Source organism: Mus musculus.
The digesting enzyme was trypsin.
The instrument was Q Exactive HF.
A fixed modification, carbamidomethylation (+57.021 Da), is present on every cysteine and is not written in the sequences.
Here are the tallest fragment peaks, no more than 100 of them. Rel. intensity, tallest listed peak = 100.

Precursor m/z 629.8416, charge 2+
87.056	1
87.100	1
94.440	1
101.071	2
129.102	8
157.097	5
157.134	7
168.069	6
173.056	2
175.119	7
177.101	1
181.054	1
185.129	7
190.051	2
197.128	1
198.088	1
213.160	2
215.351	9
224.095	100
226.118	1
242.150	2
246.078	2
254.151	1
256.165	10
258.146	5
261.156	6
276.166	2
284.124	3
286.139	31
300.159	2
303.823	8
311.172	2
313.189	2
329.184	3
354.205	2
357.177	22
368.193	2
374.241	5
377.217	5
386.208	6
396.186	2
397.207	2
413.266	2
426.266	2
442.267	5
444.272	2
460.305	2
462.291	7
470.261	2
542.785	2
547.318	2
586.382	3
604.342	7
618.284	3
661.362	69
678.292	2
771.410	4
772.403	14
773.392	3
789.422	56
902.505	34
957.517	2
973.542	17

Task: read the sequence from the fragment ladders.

Converting the precursor at m/z 629.8416 (2+) to neutral mass gives 1257.669 Da.

y series (read from the C-terminus; start 19.018, water plus a proton):
y1 175.119: +156.101 = R
y2 276.166: +101.047 = T
y3 377.217: +101.051 = T
y5 547.318: +170.101 = a mass that would fit A + V, or G + L/I
y6 604.342: +57.024 = G
y7 661.362: +57.020 = G
y8 789.422: +128.060 = Q
y9 902.505: +113.083 = L/I
y10 973.542: +71.037 = A
The last y ion falls 285.13 short of MH+, which corresponds to a mass that would fit E + R, or V + W

Reading the b ions from the N-terminus, with a proton (1.007) as the start:
b2 173.056: +172.049 = a mass that would fit D + G
b3 286.139: +113.083 = L/I
b4 357.177: +71.038 = A
b5 470.261: +113.084 = L/I

Partial sequence: [172.049]LALQGG[170.101]TTR. Read L as L or I.

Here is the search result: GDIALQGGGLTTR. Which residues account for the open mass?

The gap of 172.049 is GD, calculated 172.048.
The gap of 170.101 is GL, calculated 170.106.
Its calculated mass is 1257.668 Da, and the precursor gives 1257.669.

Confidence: secure
Fragment matches:
101.071	imm. Q
157.134	int(IA-CO)
173.056	b_2
175.119	y_1
185.129	int(IA)
242.150	int(LQ)
258.146	a_3
276.166	y_2
286.139	b_3
313.189	int(ALQ)
329.184	a_4
357.177	b_4
377.217	y_3
386.208	y_8-H2O++
442.267	a_5
470.261	b_5
547.318	y_5
604.342	y_6
661.362	y_7
771.410	y_8-H2O
789.422	y_8
902.505	y_9
973.542	y_10